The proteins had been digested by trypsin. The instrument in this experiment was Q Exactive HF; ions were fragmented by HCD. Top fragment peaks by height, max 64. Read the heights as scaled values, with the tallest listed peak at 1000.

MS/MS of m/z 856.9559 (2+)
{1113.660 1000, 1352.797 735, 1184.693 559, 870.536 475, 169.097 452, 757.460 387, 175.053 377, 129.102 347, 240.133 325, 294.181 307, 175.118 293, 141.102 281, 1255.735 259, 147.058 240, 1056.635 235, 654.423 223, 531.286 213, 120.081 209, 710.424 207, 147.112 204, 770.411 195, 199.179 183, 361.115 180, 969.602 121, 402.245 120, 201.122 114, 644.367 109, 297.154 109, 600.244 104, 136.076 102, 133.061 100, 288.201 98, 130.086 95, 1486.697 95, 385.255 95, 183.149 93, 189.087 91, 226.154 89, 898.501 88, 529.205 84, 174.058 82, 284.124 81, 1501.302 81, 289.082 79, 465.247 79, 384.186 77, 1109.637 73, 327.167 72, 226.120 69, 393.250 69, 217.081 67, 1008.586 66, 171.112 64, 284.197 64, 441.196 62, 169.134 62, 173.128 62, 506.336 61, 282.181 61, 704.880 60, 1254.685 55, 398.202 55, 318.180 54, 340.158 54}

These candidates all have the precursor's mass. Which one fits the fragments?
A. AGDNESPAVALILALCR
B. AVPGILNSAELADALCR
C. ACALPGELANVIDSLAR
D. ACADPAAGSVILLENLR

ACADPAAGSVILLENLR, candidate D.

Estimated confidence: 99%
Interpreted peaks:
internal-PA-CO 141.102
a2 147.058
internal-PA 169.097
b2 175.053
y1 175.118
internal-PAA 240.133
internal-ADP 284.124
y2 288.201
internal-PAAG 297.154
b4 361.115
internal-PAAGS 384.186
y3 402.245
b6 529.205
y4 531.286
b7 600.244
y5 644.367
y6 757.460
y7 870.536
y8 969.602
y9 1056.635
y10 1113.660
y11 1184.693
y12 1255.735
y13 1352.797